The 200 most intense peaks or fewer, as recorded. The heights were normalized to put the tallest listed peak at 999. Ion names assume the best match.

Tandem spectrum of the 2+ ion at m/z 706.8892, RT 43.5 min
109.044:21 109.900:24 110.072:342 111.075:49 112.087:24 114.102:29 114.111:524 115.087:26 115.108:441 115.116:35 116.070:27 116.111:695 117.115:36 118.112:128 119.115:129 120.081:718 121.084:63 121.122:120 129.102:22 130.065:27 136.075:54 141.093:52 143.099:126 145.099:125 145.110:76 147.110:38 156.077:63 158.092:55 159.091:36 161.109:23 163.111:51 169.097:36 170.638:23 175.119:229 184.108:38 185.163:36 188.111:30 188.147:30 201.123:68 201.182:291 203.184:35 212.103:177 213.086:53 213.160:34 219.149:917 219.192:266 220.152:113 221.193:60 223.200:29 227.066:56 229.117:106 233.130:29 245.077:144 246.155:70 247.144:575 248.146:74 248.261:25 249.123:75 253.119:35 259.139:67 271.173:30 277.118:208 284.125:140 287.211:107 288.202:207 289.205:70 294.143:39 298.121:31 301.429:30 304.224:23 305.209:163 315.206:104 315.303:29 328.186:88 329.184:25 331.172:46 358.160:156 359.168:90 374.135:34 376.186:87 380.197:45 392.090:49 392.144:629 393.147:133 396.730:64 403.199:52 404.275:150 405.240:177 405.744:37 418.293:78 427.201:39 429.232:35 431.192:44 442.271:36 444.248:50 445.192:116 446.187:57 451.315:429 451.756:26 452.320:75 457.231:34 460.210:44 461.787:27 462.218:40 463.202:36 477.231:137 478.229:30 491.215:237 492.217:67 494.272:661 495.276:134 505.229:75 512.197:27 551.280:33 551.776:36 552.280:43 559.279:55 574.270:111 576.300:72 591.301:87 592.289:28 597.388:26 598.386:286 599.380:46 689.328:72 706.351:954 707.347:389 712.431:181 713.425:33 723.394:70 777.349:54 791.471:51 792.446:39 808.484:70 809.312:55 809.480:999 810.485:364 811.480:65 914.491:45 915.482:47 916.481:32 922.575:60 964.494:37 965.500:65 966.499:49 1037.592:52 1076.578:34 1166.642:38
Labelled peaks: 451.315: y1+, 598.386: y2+, 712.431: y3+, 809.480: y4+, 405.240: y4++, 922.575: y5+, 461.787: y5++, 1037.592: y6+, 1166.642: y7+, 247.144: b2+, 376.186: b3+, 491.215: b4+, 791.471: y4-H2O+, 792.446: y4-NH3+, 396.730: y4-NH3++, 219.149: a2+, 358.160: int EDL, 374.135: int FED-H2O, 392.144: int FED, 505.229: int FEDL, 114.102: tag reporter, 114.111: tag reporter, 115.108: tag reporter, 115.116: tag reporter, 116.111: tag reporter, 117.115: tag reporter, 118.112: tag reporter, 119.115: tag reporter, 121.122: tag reporter, 220.152: a2+ isotope, 248.146: b2+ isotope, 393.147: int FED isotope, 405.744: y4++ isotope, 452.320: y1+ isotope, 492.217: b4+ isotope, 810.485: y4+ isotope
Best hit: VFEDLPNFK[+304.2054]
Confidence: 0.99
Could also be: n/a
PTMs: an iTRAQ 8-plex tag on K9; Elemental formula: C60[13C]7H101N14[15N]O18; Calculated mass: 1411.7654 Da; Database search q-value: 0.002; Residues the ladder does not order: V1-F2

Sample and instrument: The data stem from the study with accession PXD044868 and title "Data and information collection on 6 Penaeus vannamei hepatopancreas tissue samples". Sample: Penaeus vannamei. Experimental condition: material: hepatopancreas; treatment: white spot syndrome virus infection; time: 12 h post infection. The enzyme used for digestion was trypsin. The mass spectrometer used for acquisition was Q Exactive HF.